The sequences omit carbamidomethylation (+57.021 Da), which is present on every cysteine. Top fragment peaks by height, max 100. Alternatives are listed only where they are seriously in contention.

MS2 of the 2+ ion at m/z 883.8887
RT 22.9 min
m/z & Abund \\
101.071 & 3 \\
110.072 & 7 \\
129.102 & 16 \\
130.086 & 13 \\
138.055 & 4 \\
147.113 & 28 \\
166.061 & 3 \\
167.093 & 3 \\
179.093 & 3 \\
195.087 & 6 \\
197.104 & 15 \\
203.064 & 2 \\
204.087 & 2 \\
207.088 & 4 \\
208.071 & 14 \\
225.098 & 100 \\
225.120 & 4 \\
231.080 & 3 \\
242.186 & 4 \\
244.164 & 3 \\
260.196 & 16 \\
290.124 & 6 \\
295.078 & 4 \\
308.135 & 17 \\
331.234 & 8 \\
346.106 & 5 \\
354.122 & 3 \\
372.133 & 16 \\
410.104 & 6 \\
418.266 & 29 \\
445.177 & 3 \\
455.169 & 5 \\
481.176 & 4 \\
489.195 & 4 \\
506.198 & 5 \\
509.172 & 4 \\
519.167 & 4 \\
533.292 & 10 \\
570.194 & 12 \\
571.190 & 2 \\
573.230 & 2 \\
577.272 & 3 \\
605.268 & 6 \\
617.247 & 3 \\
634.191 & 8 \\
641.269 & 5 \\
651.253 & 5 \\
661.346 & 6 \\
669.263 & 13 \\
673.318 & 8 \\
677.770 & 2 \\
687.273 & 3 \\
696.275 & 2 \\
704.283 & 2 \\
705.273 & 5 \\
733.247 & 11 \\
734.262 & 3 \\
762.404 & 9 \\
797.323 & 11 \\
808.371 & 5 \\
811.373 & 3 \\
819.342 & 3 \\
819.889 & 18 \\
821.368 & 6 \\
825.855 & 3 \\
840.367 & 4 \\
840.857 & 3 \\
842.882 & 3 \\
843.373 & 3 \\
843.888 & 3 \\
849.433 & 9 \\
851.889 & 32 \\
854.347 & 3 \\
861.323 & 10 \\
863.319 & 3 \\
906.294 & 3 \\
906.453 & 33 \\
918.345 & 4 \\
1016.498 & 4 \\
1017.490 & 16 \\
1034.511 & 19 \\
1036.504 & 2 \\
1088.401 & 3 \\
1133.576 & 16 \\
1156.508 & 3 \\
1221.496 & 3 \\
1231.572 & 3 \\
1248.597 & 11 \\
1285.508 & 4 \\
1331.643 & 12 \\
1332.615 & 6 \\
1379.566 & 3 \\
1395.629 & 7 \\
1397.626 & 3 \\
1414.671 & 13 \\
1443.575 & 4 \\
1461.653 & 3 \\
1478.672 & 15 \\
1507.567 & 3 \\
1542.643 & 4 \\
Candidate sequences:
1. SHM[+15.9949]M[+15.9949]DVQGSTQDSAIK | 0.99
Molecular formula: C69H115N21O29S2
Monoisotopic mass: 1765.7611 Da
Backbone bonds with an ion: 15 of 15
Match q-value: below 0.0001
Source protein: Protein disulfide-isomerase A4 (PDIA4, P13667)
Organism: Homo sapiens
Stretches of unproven order: none
Interpreted peaks: 101.07 [immonium Q], 110.07 [immonium H], 129.10 [y1-H2O], 130.09 [y1-NH3], 147.11 [y1], 197.10 [a2], 203.06 [int. DS], 207.09 [b2-H2O], 225.10 [b2], 242.19 [y2-H2O], 260.20 [y2], 295.08 [int. M[+15.9949]M[+15.9949]], 308.14 [b3-CH4SO], 331.23 [y3], 354.12 [b3-H2O], 372.13 [b3], 410.10 [int. M[+15.9949]M[+15.9949]D], 418.27 [y4], 455.17 [b4-CH4SO], 509.17 [int. M[+15.9949]M[+15.9949]DV], 519.17 [b4], 533.29 [y5], 570.19 [b5-CH4SO], 634.19 [b5], 661.35 [y6], 669.26 [b6-CH4SO], 762.40 [y7], 797.32 [b7-CH4SO], 808.37 [y15-CH4SO++], 840.37 [y15++], 849.43 [y8], 851.89 [parent-CH4SO++], 854.35 [b8-CH4SO], 861.32 [b7], 906.45 [y9], 918.35 [b8], 1016.50 [y10-H2O], 1017.49 [y10-NH3], 1034.51 [y10], 1088.40 [b10-H2O], 1133.58 [y11], 1231.57 [y12-NH3], 1248.60 [y12], 1285.51 [b12-CH4SO], 1331.64 [y13-CH4SO], 1395.63 [y13], 1443.58 [b14-CH4SO], 1478.67 [y14-CH4SO], 1507.57 [b14]

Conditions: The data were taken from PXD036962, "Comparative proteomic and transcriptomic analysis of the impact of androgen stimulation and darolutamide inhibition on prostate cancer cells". The sample was obtained from Homo sapiens. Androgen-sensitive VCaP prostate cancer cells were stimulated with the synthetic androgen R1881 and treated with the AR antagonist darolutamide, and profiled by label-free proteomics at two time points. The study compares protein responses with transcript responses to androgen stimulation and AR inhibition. Sample conditions: strain: VCaP; material: prostate cancer cell line. Digestion enzyme: trypsin. Instrument: Q Exactive Plus (fragmentation by HCD).